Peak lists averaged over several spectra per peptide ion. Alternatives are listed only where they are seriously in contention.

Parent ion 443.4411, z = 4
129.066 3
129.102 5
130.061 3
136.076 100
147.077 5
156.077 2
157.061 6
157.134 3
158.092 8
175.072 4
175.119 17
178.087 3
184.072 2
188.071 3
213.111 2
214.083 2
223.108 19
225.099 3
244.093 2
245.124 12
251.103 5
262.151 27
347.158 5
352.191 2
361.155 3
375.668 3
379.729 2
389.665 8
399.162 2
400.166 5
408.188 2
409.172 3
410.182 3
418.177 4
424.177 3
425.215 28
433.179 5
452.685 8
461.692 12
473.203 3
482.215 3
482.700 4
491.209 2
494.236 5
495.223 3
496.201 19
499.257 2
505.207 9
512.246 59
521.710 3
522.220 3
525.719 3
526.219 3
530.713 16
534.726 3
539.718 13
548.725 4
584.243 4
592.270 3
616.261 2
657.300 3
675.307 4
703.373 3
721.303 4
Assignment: SSSHGQHGSGSSYSYSR (0.99)
Modified residues: none
Elemental formula: C71H103N25O29
Theoretical neutral mass: 1769.7354 Da
Taxon: Homo sapiens
Order taken from the database: S3-H4, G5-Q6
Identified fragments:
129.066 3 none
129.102 5 none
130.061 3 none
136.076 100 imm(Y)
147.077 5 a2
156.077 2 none
157.061 6 b2-H2O
157.134 3 none
158.092 8 y1-NH3
175.072 4 b2
175.119 17 y1
178.087 3 none
184.072 2 none
188.071 3 none
213.111 2 y3 2+
214.083 2 none
223.108 19 internal-SY-CO
225.099 3 internal-SH
244.093 2 b3-H2O
245.124 12 y2-NH3
251.103 5 internal-SY
262.151 27 y2
347.158 5 none
352.191 2 none
361.155 3 b7 2+
375.668 3 none
379.729 2 none
389.665 8 b8 2+
399.162 2 b4
400.166 5 none
408.188 2 y3-NH3
409.172 3 none
410.182 3 internal-SHGQ
418.177 4 none
424.177 3 b9-H2O 2+
425.215 28 y3
433.179 5 b9 2+
452.685 8 b10-H2O 2+
461.692 12 b10 2+
473.203 3 none
482.215 3 none
482.700 4 none
491.209 2 none
494.236 5 y4-H2O
495.223 3 y4-NH3
496.201 19 b11-H2O 2+
499.257 2 none
505.207 9 b11 2+
512.246 59 y4
521.710 3 none
522.220 3 none
525.719 3 none
526.219 3 none
530.713 16 none
534.726 3 none
539.718 13 b12-H2O 2+
548.725 4 b12 2+
584.243 4 b6
592.270 3 none
616.261 2 none
657.300 3 y5-H2O
675.307 4 y5
703.373 3 none
721.303 4 b7

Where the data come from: Taxonomy: Homo sapiens. The spectra were recorded with HCD fragmentation.